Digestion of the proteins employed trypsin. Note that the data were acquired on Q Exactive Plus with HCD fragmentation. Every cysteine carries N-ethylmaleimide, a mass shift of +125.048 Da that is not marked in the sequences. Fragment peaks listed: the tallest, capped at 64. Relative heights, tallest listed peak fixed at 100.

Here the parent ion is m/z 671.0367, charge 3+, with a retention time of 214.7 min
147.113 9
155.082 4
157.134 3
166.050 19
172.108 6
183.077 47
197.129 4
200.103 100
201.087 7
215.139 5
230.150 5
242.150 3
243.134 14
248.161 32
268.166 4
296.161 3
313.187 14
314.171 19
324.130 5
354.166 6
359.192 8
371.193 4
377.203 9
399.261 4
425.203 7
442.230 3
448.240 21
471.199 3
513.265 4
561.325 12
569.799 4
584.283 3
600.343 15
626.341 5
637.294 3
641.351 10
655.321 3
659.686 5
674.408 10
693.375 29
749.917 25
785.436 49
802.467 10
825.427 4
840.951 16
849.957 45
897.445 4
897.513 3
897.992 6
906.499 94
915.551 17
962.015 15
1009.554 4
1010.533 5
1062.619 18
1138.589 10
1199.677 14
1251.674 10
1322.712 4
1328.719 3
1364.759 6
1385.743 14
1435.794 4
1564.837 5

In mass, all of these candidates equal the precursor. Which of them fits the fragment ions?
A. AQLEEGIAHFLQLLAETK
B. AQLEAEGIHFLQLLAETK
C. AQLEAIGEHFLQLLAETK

Answer: C
Compare the matched b and y ions: 17 for A, 19 for B and 22 for C.

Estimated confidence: very strong
Annotation:
y1: 147.11
y2: 248.16
y3: 377.20
y4: 448.24
y5: 561.33
y6: 674.41
y7: 802.47
y8: 915.55
y9: 1062.62
y10: 1199.68
y10++: 600.34
y11: 1328.72
y12: 1385.74
y12++: 693.38
y13++: 749.92
y14++: 785.44
y15++: 849.96
y16++: 906.50
b2: 200.10
b3: 313.19
b4: 442.23
b5: 513.27
y2-H2O: 230.15
y3-H2O: 359.19
y15-H2O++: 840.95
y16-NH3++: 897.99
y17-NH3++: 962.02
b2-NH3: 183.08
b3-NH3: 296.16
b4-NH3: 425.20
a2: 172.11
EA internal: 201.09
LE-CO internal: 215.14
QL internal: 242.15
LE internal: 243.13
LEA internal: 314.17
GEH internal: 324.13
QLE internal: 371.19
GEHF internal: 471.20